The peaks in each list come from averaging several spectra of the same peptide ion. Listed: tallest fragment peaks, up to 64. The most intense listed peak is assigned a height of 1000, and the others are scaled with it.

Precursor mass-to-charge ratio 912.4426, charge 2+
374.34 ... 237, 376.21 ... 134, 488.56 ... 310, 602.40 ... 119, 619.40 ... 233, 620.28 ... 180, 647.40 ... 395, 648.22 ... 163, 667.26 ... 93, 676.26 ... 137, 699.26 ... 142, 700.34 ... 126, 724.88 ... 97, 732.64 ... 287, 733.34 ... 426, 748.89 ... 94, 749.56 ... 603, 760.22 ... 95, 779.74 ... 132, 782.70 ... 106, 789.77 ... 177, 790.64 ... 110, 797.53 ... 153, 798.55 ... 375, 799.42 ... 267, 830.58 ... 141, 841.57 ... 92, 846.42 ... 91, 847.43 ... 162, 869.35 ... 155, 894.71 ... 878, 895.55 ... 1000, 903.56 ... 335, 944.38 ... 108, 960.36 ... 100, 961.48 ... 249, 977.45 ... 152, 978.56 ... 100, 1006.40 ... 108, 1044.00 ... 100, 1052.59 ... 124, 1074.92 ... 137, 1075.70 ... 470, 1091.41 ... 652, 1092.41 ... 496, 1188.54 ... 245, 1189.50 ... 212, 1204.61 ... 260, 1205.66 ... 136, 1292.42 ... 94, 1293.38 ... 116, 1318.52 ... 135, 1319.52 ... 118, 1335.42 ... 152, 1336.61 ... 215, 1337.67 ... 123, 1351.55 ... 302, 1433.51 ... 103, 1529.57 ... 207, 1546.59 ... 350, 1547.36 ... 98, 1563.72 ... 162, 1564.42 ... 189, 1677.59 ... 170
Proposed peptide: M[Oxidation]IDIFLNNNNMNINK
Probability correct: 65%
Next best: MIDIFLNNNNM[Oxidation]NINK [30%]
Localization is not certain.
Annotated peaks (best match):
ion	m/z
y3	374.34
b3	376.21
y4	488.56
y5-NH3	602.40
y5	619.40
y12(2+)	724.88
y6	733.34
b6	749.56
y13(2+)	782.70
b7-NH3	846.42
y7	847.43
precursor-H2O(2+)	903.56
y8-NH3	944.38
b8-NH3	960.36
y8	961.48
b8	977.45
b8 13C	978.56
y9	1075.70
b9	1091.41
b9 13C	1092.41
y10 or b10-NH3	1188.54
b11-H2O or y11-NH3	1318.52
b11	1336.61
b11 13C	1337.67
y13 or b13	1563.72

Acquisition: Organism: Plasmodium falciparum. Fragmentation used: CID. Fragments were measured at unit resolution, so match them within 0.5 m/z.